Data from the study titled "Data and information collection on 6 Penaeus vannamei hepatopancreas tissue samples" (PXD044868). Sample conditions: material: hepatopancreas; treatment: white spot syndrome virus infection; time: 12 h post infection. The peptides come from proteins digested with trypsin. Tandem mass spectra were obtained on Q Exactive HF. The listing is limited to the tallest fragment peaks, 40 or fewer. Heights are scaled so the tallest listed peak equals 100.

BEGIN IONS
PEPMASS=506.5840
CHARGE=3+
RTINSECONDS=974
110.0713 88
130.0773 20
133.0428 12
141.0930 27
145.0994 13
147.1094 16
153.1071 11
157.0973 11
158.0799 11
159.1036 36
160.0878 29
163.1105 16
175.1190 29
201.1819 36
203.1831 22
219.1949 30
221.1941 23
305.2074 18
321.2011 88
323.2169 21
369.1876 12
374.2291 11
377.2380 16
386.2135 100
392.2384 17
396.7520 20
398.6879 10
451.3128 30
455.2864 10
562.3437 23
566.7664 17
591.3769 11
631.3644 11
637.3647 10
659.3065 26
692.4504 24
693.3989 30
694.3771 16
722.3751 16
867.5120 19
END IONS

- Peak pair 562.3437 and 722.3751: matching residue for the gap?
  Gap of 160.0314 observed, consistent with residue mass 160.0306 for cysteine (C) with carbamidomethylation.

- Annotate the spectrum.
  110.0713: Imm-H | 133.0428: Imm-C(cam) | 175.1190: y1 | 369.1876: y3-NH3 | 386.2135: y3 | 392.2384: b1 | 398.6879: y7++ | 562.3437: b3 | 566.7664: b8++ | 659.3065: y6 | 694.3771: a4 | 722.3751: b4

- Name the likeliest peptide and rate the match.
  [iTRAQ8plex]-SLGC[Carbamidomethyl]HGTDPNR (prob. 99%)

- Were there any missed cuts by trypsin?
  No.

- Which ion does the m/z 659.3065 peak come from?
  Peak at m/z 659.3065, assigned y6: the last 6 residues (GTDPNR), charge 1+.

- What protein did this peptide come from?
  Carboxypeptidase A2-like (C7M84_015306, A0A423U9K3), residues 271 to 281.